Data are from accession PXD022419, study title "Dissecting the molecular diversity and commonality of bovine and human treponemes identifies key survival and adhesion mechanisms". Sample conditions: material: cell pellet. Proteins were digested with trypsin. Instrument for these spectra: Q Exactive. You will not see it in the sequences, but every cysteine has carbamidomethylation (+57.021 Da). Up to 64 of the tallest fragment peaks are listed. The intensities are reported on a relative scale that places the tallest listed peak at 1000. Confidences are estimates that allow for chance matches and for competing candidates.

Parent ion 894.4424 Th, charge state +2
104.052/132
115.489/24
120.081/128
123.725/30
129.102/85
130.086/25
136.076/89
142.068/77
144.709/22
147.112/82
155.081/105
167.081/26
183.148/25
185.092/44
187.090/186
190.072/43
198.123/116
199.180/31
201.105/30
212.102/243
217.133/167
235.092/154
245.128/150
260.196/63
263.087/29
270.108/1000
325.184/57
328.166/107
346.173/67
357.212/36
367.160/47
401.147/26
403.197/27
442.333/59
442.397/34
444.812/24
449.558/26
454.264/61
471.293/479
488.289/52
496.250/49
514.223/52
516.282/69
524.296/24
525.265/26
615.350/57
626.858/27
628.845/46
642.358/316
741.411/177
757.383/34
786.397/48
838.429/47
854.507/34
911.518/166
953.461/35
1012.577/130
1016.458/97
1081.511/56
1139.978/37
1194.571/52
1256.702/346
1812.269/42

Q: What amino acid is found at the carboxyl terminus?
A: That is lysine (K).

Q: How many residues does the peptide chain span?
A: It has 17 residues.

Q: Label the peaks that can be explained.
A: 147.112 is y1+; 260.196 is y2+; 471.293 is y4+; 642.358 is y6+; 741.411 is y7+; 854.507 is y8+; 911.518 is y9+; 1012.577 is y10+; 1256.702 is y12+; 628.845 is y12++; 263.087 is b2+; 129.102 is y1-H2O+; 130.086 is y1-NH3+; 357.212 is y3-NH3+; 454.264 is y4-NH3+; 235.092 is a2+; 270.108 is internal PGD; 325.184 is internal PNI; 328.166 is internal PFT-H2O; 346.173 is internal PFT; 367.160 is internal PGDP; 401.147 is internal MPGD; 403.197 is internal PFTG; 516.282 is internal PFTGL; 615.350 is internal PFTGLV; 104.052 is Imm-M; 120.081 is Imm-F

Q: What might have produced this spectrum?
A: MMPGDPFTGLVGNPNIK
Confidence: firm
Other contenders: -

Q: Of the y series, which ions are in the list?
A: y1, y2, y4, y6, y7, y8, y9, y10 and y12.

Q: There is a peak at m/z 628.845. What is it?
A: For m/z 628.845, the assignment is y12++: the last 12 residues (PFTGLVGNPNIK), charge 2+.

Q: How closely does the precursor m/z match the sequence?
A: Calculation gives m/z 894.4446, hence an error of -2.4 ppm.

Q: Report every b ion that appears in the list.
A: b2.